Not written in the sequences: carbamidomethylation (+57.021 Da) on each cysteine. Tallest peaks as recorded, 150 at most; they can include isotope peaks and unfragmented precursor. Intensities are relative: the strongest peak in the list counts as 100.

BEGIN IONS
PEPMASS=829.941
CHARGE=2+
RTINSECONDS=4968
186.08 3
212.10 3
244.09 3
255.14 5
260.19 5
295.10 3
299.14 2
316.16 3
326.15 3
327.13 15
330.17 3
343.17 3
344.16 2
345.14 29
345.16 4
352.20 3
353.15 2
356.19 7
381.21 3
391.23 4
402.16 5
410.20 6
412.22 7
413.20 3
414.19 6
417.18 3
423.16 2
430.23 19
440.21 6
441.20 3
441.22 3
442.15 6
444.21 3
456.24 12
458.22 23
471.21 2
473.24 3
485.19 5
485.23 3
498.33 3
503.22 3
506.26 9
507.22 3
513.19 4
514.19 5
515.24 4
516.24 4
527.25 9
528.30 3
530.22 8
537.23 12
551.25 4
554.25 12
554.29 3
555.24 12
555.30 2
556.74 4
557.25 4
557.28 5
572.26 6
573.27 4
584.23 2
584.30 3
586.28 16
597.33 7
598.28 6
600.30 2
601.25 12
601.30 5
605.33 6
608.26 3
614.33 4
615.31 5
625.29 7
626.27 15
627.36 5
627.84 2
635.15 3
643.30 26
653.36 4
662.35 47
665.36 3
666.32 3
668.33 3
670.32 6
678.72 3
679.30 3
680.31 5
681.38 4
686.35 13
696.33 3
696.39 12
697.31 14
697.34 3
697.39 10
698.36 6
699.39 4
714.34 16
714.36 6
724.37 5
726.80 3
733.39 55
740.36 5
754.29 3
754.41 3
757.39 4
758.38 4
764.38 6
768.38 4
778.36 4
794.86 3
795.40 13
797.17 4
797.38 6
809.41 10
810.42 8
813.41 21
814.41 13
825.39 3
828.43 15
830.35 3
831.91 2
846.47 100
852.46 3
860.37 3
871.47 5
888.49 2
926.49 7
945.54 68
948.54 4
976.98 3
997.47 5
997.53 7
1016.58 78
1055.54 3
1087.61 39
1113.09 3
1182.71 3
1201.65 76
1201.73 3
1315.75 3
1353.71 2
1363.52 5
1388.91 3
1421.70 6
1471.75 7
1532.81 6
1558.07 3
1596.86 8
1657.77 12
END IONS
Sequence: GATDINAAVLAGVDMIK
Match probability: 98%
Molecular formula: C71H123N19O24S
Calculated monoisotopic mass: 1657.8709 Da
Explained intensity: 61%
Backbone bonds with an ion: 12 of 16
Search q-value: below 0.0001
Neutral mass: 1657.867 Da
Residues the ladder does not order: G1-D4, I16-K17
Fragment annotation: 846.47 is y8, 1016.58 is y10, 1201.65 is y12, 945.54 is y9, 733.39 is y7, 662.35 is y6, 1087.61 is y11, 345.14 is b4, 643.30 is b7, 458.22 is b5, 813.41 is b9, 430.23 is a5, 714.34 is b8, 626.27 is b7-NH3, 327.13 is b4-H2O, 697.31 is b8-NH3, 795.40 is b9-H2O, 814.41 is b9+i, 686.35 is a8, 555.24 is b6-NH3, 554.25 is b6-H2O, 506.26 is y4, 997.53 is b11, 356.19 is int. NAAV, 625.29 is b7-H2O, 926.49 is b10, 572.26 is b6, 440.21 is b5-H2O, 605.33 is y5, 260.19 is y2, 615.31 is a7, 391.23 is y3, 757.39 is y15-NH3^2, 330.17 is int. TDI, 696.33 is b8-H2O, 441.22 is b5-H2O+i, 212.10 is b3-H2O, 444.21 is int. TDIN, 697.34 is b8-H2O+i

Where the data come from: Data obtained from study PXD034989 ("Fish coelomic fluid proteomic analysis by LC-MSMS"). Protein cleavage by trypsin. What were the spectra measured on? timsTOF Pro.